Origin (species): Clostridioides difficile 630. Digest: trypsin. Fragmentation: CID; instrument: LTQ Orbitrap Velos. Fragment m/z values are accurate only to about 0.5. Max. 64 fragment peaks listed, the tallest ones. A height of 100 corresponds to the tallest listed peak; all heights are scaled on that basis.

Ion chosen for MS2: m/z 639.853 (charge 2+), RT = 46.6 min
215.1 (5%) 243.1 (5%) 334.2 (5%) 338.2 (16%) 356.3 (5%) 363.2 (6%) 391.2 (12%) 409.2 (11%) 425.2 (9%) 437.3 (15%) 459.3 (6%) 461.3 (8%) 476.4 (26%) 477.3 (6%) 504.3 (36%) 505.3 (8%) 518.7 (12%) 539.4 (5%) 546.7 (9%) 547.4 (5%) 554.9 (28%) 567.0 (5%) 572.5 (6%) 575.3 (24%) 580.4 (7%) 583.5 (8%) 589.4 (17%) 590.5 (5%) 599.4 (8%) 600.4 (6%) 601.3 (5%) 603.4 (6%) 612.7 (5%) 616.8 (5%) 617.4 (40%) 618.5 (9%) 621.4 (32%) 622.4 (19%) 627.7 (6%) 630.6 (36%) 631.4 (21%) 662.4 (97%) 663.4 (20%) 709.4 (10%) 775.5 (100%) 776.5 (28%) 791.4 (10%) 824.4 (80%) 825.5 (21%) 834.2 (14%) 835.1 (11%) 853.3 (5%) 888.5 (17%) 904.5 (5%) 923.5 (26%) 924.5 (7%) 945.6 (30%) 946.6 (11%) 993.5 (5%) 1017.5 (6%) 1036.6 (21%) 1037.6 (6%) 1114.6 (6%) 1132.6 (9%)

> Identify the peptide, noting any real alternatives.
LGYGLISNTNVK (fairly confident)

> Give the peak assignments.
461.3 y4
575.3 y5
662.4 y6
775.5 y7
888.5 y8
945.6 y9
554.9 y10++
583.5 y11++
334.2 b3
391.2 b4
504.3 b5
617.4 b6
1132.6 b11
599.4 b6-H2O
1114.6 b11-H2O
363.2 a4
476.4 a5
589.4 a6
630.6 precursor-H2O++
505.3 b5 13C
618.5 b6 13C
663.4 y6 13C
776.5 y7 13C
946.6 y9 13C

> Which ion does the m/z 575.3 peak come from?
The peak at m/z 575.3 is the ion y5, which here means the last 5 residues (NTNVK), charge 1+.